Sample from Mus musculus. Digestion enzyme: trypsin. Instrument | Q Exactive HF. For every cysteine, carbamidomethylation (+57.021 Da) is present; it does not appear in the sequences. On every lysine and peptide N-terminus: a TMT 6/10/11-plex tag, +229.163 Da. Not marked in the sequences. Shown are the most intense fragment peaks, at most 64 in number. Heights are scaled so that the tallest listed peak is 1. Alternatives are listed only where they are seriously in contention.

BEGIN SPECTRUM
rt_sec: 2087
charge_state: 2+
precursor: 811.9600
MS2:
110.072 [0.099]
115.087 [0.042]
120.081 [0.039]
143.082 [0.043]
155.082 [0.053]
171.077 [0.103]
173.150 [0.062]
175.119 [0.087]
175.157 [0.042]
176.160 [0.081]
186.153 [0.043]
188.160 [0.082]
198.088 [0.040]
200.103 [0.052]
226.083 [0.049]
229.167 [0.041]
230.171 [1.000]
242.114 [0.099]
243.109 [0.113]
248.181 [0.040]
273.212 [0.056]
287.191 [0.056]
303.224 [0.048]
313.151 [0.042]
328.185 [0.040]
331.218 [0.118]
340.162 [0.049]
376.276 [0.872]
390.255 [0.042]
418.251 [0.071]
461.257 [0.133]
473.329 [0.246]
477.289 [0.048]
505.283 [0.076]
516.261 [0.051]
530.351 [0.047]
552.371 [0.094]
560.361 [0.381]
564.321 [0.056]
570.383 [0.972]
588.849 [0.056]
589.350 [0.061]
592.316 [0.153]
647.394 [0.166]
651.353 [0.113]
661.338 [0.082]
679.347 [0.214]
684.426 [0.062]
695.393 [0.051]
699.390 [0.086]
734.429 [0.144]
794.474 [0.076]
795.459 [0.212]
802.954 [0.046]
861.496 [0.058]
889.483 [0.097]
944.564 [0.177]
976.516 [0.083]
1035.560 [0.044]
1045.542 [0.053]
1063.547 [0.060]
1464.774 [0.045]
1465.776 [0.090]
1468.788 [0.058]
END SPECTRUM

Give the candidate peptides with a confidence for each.
TSSSSPLSSPSK (prob. 99%)

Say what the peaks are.
whole tag	230.171
y1	376.276
y3	560.361
b5	679.347
y7	944.564
y4	647.394
b4	592.316
y5	734.429
b1	331.218
a5	651.353
b7	889.483
b8	976.516
b5-H2O	661.338
b3	505.283
b2	418.251
b9	1063.547
a4	564.321
b9-H2O	1045.542
a1	303.224
a3	477.289
precursor-H2O^2+	802.954
a9	1035.560
a2	390.255

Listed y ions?
y1, y3, y4, y5 and y7.